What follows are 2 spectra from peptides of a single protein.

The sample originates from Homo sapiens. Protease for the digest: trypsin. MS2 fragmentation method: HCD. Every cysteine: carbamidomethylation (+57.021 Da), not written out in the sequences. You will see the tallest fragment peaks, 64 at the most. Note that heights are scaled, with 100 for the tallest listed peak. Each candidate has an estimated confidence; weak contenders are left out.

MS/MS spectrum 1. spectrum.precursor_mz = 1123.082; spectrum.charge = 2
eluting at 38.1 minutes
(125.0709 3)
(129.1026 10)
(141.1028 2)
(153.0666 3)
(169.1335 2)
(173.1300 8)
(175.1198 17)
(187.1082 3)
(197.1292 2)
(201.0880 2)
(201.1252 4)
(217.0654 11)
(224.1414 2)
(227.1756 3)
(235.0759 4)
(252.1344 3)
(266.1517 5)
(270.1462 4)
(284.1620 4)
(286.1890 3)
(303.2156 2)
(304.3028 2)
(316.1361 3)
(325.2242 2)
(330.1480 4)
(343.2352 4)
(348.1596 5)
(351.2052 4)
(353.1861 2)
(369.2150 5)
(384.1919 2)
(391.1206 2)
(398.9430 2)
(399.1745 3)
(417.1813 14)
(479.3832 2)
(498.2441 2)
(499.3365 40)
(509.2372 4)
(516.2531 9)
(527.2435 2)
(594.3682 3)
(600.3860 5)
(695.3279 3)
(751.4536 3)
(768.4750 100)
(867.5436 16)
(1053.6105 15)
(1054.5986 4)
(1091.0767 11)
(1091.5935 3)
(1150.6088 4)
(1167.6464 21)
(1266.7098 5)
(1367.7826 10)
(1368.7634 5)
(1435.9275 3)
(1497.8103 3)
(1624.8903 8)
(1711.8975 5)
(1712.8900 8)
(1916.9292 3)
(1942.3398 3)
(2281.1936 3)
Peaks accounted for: 175.1198 (y1+); 303.2156 (y2+); 499.3365 (y4+); 600.3860 (y5+); 768.4750 (y7+); 867.5436 (y8+); 1053.6105 (y10+); 1167.6464 (y11+); 1266.7098 (y12+); 1367.7826 (y13+); 1711.8975 (y17+); 201.1252 (b2+); 348.1596 (b3+); 286.1890 (y2-NH3+); 751.4536 (y7-NH3+); 284.1620 (b3-CH4SO+); 330.1480 (b3-H2O+); 417.1813 (b4-H2O+); 516.2531 (b5-H2O+); 173.1300 (a2+); 1091.0767 (p-CH4SO++); 169.1335 (VP-CO internal); 187.1082 (SV internal); 197.1292 (VP internal); 201.0880 (AE internal); 217.0654 (M(ox)S-H2O internal); 235.0759 (M(ox)S internal); 252.1344 (PAT-H2O internal); 270.1462 (PAT internal); 325.2242 (PVK internal); 369.2150 (VPAT internal); 1712.8900 (y17+ M+1)
Assignment: SLM(ox)SVSGAETVNGEVPATPVKR
Certainty: very strong

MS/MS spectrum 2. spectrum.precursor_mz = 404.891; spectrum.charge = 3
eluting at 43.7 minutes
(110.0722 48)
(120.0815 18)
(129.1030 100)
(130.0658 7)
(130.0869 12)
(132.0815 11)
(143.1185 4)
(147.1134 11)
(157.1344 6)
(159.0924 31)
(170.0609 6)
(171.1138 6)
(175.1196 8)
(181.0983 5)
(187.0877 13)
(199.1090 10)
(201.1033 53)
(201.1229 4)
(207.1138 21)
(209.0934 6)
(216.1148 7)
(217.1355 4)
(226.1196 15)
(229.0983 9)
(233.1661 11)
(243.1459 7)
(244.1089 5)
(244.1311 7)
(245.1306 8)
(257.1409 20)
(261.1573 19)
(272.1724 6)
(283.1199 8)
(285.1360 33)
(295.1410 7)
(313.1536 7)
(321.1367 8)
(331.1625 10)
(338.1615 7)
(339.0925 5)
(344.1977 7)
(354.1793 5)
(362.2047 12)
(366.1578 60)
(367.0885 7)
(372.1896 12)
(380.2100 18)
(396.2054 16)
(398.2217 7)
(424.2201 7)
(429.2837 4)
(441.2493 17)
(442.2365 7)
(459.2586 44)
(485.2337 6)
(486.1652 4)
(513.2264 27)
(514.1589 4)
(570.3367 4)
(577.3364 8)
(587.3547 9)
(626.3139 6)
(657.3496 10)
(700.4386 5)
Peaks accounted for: 147.1134 (y1+); 261.1573 (y2+); 362.2047 (y3+); 459.2586 (y4+); 587.3547 (y5+); 700.4386 (y6+); 229.0983 (b1+); 366.1578 (b2+); 513.2264 (b3+); 626.3139 (b4+); 129.1030 (y1-H2O+); 130.0869 (y1-NH3+); 243.1459 (y2-H2O+); 244.1311 (y2-NH3+); 344.1977 (y3-H2O+); 441.2493 (y4-H2O+); 442.2365 (y4-NH3+); 201.1033 (a1+); 338.1615 (a2+); 485.2337 (a3+); 171.1138 (PT-CO internal); 181.0983 (PT-H2O internal); 199.1090 (PT internal); 257.1409 (HF-CO internal); 285.1360 (HF internal); 295.1410 (PTN-H2O internal); 313.1536 (PTN internal); 398.2217 (HFI internal); 110.0722 (H immonium); 120.0815 (F immonium); 159.0924 (W immonium)
Assignment: (ac)-WHFIKPTNK
Certainty: very strong

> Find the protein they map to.
RELT-like protein 1 (RELL1, Q8IUW5).

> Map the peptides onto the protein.
WHFIKPTNK (200-208), SLMSVSGAETVNGEVPATPVKR (244-265).

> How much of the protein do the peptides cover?
A total of 31 of 271 residues (11%).